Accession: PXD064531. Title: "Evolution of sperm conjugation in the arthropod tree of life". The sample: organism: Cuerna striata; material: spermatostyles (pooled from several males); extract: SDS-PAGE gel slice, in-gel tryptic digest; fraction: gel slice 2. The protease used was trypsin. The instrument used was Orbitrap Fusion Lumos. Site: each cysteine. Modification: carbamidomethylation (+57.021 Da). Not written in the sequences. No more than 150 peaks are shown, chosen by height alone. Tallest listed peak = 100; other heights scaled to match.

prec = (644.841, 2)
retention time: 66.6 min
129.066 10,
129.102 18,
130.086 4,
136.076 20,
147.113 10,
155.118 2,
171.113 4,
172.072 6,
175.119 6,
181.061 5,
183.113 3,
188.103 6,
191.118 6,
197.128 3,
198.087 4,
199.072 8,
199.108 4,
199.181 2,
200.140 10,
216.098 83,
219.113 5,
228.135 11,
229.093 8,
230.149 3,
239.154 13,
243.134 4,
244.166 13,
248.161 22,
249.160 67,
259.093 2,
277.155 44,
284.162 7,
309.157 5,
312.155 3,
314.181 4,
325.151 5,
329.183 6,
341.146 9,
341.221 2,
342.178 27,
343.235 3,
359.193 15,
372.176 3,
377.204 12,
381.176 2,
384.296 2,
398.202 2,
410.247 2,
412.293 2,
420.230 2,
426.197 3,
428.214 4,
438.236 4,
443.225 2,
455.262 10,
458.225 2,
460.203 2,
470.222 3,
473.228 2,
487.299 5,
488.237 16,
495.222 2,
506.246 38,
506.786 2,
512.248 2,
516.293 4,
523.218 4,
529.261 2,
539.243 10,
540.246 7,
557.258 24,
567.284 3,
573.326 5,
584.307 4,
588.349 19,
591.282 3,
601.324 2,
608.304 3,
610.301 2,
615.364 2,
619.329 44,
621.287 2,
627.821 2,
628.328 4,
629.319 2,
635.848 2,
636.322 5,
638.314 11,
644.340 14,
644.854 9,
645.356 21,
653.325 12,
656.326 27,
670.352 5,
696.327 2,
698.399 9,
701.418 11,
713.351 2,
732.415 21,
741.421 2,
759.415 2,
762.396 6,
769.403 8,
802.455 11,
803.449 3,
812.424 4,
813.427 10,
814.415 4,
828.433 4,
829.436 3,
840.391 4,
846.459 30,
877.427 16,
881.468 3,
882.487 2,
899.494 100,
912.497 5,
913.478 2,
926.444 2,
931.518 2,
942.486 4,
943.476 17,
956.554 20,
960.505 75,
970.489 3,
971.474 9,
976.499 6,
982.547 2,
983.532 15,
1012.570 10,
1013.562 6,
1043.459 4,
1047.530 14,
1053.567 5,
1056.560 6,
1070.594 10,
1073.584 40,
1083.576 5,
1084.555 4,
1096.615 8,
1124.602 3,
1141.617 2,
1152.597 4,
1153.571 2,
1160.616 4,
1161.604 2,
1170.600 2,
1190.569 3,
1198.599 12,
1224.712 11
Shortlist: {"TNINNLIEETK": 0.99}
Modified residues: none; Formula: C54H93N15O21; From protein: Uncharacterized protein (g.16850, A0A1B6FCE2); Protein positions: 236-246; Observed mass: 1287.667 Da; Order taken from the database: T1-N2
Annotated peaks: 129.102 y1-H2O, 130.086 y1-NH3, 147.113 y1, 188.103 a2, 198.087 b2-H2O, 199.072 b2-NH3, 200.140 NI-CO internal, 216.098 b2, 228.135 NI internal, 229.093 NN internal, 230.149 y2-H2O, 243.134 IE internal, 248.161 y2, 259.093 EE internal, 312.155 b3-NH3, 329.183 b3, 341.221 NLI internal, 342.178 NIN internal, 359.193 y3-H2O, 372.176 IEE internal, 377.204 y3, 426.197 b4-NH3, 443.225 b4, 455.262 INNL internal, 473.228 IEET internal, 488.237 y4-H2O, 506.246 y4, 601.324 y5-H2O, 619.329 y5, 636.322 p-NH3^2+, 653.325 b6-NH3, 670.352 b6, 732.415 y6, 846.459 y7, 942.486 y8-H2O, 943.476 y8-NH3, 960.505 y8, 1056.560 y9-NH3, 1073.584 y9, 1170.600 y10-NH3
Likely interfering peptide: FANGPTLTAQLR/2 at m/z 644.85, with 175.119 y1, 219.113 b2, 487.299 y4, 588.349 y5, 956.554 y9, 1070.594 y10